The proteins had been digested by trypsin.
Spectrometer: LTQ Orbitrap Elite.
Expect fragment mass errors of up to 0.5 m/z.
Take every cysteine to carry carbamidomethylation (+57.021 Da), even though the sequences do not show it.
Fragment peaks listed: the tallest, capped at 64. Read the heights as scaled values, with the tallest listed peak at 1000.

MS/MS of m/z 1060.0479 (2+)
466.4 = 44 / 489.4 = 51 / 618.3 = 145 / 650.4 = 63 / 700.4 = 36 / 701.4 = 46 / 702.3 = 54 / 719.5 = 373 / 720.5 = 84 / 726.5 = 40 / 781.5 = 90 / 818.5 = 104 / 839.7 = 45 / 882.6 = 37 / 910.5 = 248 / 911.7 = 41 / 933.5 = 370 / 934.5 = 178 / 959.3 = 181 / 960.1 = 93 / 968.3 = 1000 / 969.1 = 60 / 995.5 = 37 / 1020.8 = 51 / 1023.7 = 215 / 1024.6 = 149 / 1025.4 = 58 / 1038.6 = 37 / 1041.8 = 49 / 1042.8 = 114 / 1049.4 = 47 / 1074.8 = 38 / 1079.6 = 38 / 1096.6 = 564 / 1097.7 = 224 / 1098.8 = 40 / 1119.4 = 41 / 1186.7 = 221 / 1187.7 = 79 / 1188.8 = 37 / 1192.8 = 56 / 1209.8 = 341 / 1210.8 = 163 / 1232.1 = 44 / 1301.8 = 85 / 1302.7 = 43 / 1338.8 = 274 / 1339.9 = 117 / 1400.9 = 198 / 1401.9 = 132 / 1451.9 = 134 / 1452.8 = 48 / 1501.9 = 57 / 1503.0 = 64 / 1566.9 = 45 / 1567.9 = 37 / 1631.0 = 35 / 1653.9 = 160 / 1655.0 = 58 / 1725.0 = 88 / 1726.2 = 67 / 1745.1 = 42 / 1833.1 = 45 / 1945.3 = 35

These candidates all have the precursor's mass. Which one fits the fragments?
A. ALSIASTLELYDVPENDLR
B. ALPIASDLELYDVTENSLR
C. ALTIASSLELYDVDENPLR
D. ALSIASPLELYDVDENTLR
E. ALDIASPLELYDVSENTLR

B fits best. Ion types: b and y; matched: 3 for A, 25 for B, 4 for C, 5 for D and 17 for E.

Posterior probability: 99%
Ions assigned: {"466.4": "b5", "489.4": "y4", "618.3": "y5", "650.4": "b7-18", "701.4": "y6-18", "719.5": "y6", "720.5": "y6 13C", "726.5": "y12^2", "781.5": "b8", "818.5": "y7", "882.6": "a9", "910.5": "b9", "911.7": "b9 13C", "933.5": "y8", "934.5": "y8 13C", "959.3": "y17-18^2", "968.3": "y17^2", "1023.7": "b10", "1024.6": "b10 13C", "1079.6": "y9-17", "1096.6": "y9", "1097.7": "y9 13C", "1186.7": "b11", "1187.7": "b11 13C", "1192.8": "y10-17", "1209.8": "y10", "1210.8": "y10 13C", "1301.8": "b12", "1302.7": "b12 13C", "1338.8": "y11", "1339.9": "y11 13C", "1400.9": "b13", "1401.9": "b13 13C", "1451.9": "y12", "1452.8": "y12 13C", "1501.9": "b14", "1503.0": "b14 13C", "1566.9": "y13", "1567.9": "y13 13C", "1631.0": "b15", "1653.9": "y14", "1655.0": "y14 13C", "1725.0": "y15", "1726.2": "y15 13C", "1745.1": "b16", "1945.3": "b18"}